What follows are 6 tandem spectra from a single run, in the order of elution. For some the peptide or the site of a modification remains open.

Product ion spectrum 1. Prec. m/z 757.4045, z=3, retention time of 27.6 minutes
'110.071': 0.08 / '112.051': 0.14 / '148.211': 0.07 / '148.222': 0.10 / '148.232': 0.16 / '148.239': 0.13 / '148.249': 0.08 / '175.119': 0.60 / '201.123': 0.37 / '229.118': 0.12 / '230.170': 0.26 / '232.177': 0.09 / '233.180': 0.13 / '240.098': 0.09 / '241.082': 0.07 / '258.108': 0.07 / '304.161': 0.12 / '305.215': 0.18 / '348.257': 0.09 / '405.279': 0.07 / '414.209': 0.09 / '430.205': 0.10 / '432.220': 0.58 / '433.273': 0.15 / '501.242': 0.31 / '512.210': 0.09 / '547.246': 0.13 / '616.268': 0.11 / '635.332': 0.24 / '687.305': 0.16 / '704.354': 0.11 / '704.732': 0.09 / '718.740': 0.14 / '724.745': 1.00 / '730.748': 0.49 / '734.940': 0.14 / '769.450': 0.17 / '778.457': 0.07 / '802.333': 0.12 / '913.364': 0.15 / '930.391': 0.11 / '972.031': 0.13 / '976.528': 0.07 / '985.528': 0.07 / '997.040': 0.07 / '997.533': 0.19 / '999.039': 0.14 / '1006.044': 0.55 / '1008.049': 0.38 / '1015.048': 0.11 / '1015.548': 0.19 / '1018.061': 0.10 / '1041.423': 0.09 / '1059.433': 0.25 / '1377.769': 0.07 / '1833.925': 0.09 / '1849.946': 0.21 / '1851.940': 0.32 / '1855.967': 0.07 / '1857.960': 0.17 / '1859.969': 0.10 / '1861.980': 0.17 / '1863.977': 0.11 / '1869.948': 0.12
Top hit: (tmtpro)-QSDS(ph)K(tmtpro)GK(tmtpro)DQER (95%)
Assignments:
y1	175.119
y2	304.161
cleaved tag	305.215
a1	405.279
y3-H2O	414.209
y3	432.220
b1	433.273
y4	547.246
b3	635.332
b4-H3PO4	704.354
p-H3PO4 3+	724.745
y7 2+	734.940
y8-H3PO4 2+	769.450
b4	802.333

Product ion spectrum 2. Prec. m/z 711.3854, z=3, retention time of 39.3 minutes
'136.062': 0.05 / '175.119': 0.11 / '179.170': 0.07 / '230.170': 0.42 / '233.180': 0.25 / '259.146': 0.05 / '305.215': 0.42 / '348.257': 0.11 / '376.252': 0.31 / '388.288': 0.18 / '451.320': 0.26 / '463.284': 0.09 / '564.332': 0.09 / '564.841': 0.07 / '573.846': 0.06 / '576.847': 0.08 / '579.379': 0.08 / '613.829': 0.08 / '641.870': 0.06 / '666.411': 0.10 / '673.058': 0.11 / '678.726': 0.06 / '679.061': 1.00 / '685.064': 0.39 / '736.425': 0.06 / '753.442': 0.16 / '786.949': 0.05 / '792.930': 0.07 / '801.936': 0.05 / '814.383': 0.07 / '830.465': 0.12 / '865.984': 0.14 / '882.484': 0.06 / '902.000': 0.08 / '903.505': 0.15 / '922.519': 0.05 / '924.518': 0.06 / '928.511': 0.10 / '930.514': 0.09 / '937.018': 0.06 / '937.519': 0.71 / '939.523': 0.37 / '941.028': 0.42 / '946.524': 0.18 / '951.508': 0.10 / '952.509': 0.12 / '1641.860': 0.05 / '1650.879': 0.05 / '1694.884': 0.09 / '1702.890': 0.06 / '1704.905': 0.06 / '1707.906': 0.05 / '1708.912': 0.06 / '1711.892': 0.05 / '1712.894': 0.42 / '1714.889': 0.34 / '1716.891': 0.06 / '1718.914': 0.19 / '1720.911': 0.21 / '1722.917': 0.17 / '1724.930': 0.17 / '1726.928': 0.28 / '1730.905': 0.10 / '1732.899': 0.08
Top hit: (tmtpro)-ASTSK(tmtpro)S(ph)ESSQK(tmtpro) (65%); (tmtpro)-ASTS(ph)K(tmtpro)SESSQK(tmtpro) (30%)
Localization is not certain.
Assignments under the best match:
cleaved tag	305.215
a1	348.257
b1	376.252
y1	451.320
b2	463.284
b3	564.332
b6-H3PO4 2+	576.847
y2	579.379
y3	666.411
p-H3PO4 3+	678.726
y4	753.442
y5	882.484
y6-H3PO4	951.508

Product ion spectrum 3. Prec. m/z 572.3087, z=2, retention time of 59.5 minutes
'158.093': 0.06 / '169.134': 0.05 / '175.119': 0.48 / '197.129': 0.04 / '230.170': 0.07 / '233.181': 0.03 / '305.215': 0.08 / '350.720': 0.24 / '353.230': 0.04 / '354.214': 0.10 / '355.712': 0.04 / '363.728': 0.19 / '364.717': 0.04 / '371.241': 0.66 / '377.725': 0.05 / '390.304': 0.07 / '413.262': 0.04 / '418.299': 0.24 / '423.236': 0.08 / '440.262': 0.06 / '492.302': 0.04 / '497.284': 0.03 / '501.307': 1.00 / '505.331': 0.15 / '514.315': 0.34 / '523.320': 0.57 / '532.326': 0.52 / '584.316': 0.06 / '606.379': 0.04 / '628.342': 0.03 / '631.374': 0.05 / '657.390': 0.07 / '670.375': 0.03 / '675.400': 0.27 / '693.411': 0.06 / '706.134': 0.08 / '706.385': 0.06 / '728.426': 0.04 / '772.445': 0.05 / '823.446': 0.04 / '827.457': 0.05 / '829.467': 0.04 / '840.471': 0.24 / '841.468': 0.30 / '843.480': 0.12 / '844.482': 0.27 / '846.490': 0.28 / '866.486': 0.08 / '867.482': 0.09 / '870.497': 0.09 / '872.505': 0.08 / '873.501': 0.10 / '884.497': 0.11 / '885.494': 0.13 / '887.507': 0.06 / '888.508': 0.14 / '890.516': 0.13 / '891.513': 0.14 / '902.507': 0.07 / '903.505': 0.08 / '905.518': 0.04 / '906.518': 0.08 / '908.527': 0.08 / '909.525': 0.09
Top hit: (tmtpro)-LSTS(ph)PVR (99%)
Assignments:
y1-NH3	158.093
y1	175.119
cleaved tag	305.215
y3-H2O	353.230
y3-NH3	354.214
y3	371.241
a1	390.304
b1	418.299
y4-H3PO4	440.262
b2	505.331
p-H3PO4 2+	523.320
b3	606.379
y6-H3PO4	628.342
b4-H3PO4	675.400

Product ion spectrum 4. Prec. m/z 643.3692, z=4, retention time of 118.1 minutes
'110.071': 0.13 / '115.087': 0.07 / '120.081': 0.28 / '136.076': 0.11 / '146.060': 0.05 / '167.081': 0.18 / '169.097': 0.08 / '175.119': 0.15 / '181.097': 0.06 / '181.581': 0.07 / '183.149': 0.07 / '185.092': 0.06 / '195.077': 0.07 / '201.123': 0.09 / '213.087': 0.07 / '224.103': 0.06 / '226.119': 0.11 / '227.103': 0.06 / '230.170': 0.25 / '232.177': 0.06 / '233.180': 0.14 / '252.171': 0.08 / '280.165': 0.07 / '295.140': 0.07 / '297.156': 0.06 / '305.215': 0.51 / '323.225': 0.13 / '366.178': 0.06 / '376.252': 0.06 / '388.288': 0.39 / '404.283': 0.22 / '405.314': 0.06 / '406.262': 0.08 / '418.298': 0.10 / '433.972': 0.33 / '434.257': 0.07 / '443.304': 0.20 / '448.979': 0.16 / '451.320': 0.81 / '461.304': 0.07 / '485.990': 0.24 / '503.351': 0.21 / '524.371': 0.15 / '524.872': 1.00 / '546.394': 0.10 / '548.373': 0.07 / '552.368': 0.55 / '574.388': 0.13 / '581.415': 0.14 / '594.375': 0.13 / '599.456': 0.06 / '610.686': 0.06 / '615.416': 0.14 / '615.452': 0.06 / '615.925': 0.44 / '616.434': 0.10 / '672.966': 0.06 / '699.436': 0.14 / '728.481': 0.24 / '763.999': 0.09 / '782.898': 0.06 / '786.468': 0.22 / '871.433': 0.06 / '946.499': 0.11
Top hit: (tmtpro)-VVIK(tmtpro)LS(ph)PQAC(cam)SFTK(tmtpro) (99%)
Assignments:
Imm-F	120.081
int. PQ	226.119
int. PQA	297.156
cleaved tag	305.215
b1	404.283
y1	451.320
b2	503.351
b4 2+	524.872
int. IK(tmtpro)	546.394
y2	552.368
b5 2+	581.415
b6-H3PO4 2+	615.925
b3	616.434
y3	699.436
b8-H3PO4 2+	728.481
b9-H3PO4 2+	763.999
y4	786.468
y5	946.499

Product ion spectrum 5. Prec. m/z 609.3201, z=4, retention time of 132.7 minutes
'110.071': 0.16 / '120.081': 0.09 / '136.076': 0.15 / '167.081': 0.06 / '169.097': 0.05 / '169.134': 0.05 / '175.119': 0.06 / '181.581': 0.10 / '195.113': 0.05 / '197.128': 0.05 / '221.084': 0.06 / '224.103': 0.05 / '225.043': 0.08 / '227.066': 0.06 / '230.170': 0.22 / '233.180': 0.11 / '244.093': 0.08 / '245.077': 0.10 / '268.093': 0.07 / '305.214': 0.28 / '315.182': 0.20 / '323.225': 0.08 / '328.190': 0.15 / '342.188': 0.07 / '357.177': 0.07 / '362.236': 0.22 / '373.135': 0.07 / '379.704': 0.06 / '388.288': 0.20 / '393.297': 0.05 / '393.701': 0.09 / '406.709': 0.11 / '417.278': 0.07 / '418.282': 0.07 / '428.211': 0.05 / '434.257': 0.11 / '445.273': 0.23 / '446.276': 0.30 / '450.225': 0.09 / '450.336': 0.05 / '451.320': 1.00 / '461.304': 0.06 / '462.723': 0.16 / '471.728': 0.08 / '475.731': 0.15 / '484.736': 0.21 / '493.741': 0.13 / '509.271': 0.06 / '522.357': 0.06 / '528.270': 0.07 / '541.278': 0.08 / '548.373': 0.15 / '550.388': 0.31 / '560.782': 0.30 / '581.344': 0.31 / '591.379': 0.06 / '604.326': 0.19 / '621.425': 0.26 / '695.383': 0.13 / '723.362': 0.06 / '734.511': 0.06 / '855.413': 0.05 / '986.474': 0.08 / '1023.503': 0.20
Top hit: (tmtpro)-ETS(ph)PESSLIQDEIAVK(tmtpro) (55%); (tmtpro)-ET(ph)SPESSLIQDEIAVK(tmtpro) (10%); (tmtpro)-ETSPESS(ph)LIQDEIAVK(tmtpro) (10%); (tmtpro)-ETSPES(ph)SLIQDEIAVK(tmtpro) (10%)
Localization is not certain.
Assignments under the best match:
cleaved tag	305.214
int. IQD	357.177
int. QDE	373.135
b1	434.257
y1	451.320
y2	550.388
b3-H3PO4	604.326
y3	621.425
y4	734.511

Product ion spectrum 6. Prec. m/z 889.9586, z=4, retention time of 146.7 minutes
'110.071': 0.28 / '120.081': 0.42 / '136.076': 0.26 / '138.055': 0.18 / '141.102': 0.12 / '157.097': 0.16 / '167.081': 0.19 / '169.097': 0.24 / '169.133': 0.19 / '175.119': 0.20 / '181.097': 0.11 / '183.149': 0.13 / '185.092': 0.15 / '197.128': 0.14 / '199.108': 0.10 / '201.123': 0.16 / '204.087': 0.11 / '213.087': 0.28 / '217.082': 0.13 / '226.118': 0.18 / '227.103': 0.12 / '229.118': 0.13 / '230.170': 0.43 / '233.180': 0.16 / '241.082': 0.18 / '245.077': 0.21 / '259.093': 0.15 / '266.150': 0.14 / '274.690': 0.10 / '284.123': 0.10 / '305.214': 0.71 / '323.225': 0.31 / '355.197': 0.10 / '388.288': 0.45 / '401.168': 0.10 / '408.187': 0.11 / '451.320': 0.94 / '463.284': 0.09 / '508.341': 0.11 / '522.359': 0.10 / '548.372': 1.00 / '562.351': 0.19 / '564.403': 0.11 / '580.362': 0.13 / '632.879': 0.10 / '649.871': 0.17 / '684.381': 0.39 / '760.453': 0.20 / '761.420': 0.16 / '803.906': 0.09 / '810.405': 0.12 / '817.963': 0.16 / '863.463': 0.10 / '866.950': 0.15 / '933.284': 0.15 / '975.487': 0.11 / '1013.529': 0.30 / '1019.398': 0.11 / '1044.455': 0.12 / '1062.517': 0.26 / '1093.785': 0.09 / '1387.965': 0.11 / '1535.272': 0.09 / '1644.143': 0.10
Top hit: (tmtpro)-GGNAK(tmtpro)DFS(ph)PGLFEDPSVAFATPDPK(tmtpro) (90%)
Assignments:
Imm-F	120.081
y2 2+	274.690
cleaved tag	305.214
int. PSVA	355.197
y1	451.320
y2	548.372
b7 2+	649.871
b8-H3PO4 2+	684.381
y4	760.453
b10-H3PO4 2+	761.420
b10 2+	810.405
b11-H3PO4 2+	817.963
b11 2+	866.950
b14-H3PO4 2+	1013.529
b14 2+	1062.517

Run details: The sample was sourced from Homo sapiens. Organoids were sonicated and digested with trypsin on S-Traps, then labelled in five TMTpro 16-plexes with a pooled reference channel. Peptides were split for high-pH reverse-phase fractionation (8 fractions) and Fe-NTA phosphopeptide enrichment (5 fractions), then analysed on an Orbitrap Fusion Lumos. Sample conditions: material: cortical organoids. The sample was digested using trypsin. Instrument: Orbitrap Fusion Lumos; fragmentation: HCD.